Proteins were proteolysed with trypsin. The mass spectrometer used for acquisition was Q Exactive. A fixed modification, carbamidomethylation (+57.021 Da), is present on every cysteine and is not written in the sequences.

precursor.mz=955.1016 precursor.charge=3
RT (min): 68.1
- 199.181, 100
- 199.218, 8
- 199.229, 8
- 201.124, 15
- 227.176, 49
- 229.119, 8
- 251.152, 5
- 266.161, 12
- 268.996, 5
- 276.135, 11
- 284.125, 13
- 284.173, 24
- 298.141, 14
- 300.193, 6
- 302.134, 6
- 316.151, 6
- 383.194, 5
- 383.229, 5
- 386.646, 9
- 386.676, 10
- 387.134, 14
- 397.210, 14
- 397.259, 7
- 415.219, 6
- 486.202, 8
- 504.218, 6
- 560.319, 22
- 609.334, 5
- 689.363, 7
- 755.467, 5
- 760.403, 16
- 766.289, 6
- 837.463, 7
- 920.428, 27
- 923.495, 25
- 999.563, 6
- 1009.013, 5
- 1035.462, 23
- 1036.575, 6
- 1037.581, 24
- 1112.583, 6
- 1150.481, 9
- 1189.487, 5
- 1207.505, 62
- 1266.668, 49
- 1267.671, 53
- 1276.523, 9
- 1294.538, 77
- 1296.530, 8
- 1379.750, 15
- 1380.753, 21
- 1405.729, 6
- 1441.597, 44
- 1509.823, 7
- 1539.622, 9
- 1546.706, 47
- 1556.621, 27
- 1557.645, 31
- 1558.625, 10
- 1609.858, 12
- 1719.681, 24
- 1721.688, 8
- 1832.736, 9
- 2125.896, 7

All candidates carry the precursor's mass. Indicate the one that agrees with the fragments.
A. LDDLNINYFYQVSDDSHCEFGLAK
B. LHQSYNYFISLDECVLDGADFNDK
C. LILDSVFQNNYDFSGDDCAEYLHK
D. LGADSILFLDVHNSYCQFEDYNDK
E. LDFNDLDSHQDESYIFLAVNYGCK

Answer: C, LILDSVFQNNYDFSGDDCAEYLHK. The matched b and y ions number 1 for A, 1 for B, 14 for C, 1 for D and 1 for E.

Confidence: 99%
Identified fragments: 199.181 = a2 | 201.124 = internal-LD-CO | 227.176 = b2 | 229.119 = internal-LD | 251.152 = internal-LH | 266.161 = y2-H2O | 276.135 = internal-FQ | 284.125 = internal-DSV-H2O | 284.173 = y2 | 298.141 = internal-LDS-H2O | 302.134 = internal-DSV | 316.151 = internal-LDS | 397.259 = y3 | 415.219 = internal-LDSV | 504.218 = internal-FQNN | 560.319 = y4 | 689.363 = y5 | 760.403 = y6 | 920.428 = y7 | 1035.462 = y8 | 1150.481 = y9 | 1189.487 = y10-H2O | 1207.505 = y10 | 1276.523 = y11-H2O | 1294.538 = y11 | 1441.597 = y12 | 1539.622 = y13-NH3 | 1556.621 = y13 | 1719.681 = y14